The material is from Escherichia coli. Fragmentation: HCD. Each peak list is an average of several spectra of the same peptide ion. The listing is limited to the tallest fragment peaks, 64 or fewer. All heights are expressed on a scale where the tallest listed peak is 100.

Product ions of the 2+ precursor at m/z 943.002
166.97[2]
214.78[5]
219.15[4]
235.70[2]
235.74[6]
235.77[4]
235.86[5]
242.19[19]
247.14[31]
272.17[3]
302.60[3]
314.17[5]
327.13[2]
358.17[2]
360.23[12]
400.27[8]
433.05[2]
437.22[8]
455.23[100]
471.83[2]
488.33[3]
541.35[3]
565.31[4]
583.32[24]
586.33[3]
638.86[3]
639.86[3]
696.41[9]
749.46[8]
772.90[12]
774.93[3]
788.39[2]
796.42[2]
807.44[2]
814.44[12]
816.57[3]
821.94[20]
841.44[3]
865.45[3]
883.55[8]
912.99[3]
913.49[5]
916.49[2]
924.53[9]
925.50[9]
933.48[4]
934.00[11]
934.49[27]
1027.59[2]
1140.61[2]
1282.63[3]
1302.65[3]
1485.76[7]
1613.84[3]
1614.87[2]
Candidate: LEALREEQMAKGEKPR
ID confidence: almost certain
Elemental formula: C79H137N25O26S; Calculated mass: 1883.9887 Da; Stretches of unproven order: L1-E2, L4-R5, M9-K11, G12-E13, P15-R16
Fragment matches:
- prec-NH3(2+), 934.49
- y14(2+), 821.94
- prec-H2O(2+), 934.00
- y6-H2O, 696.41
- y3, 400.27
- b13, 1485.76
- b3, 314.17
- b7, 841.44
- y11, 1302.65
- b14, 1613.84
- y5, 586.33
- y2, 272.17
- b11-NH3, 1282.63
- b14 M+1, 1614.87
- y8, 916.49
- b14(2+), 807.44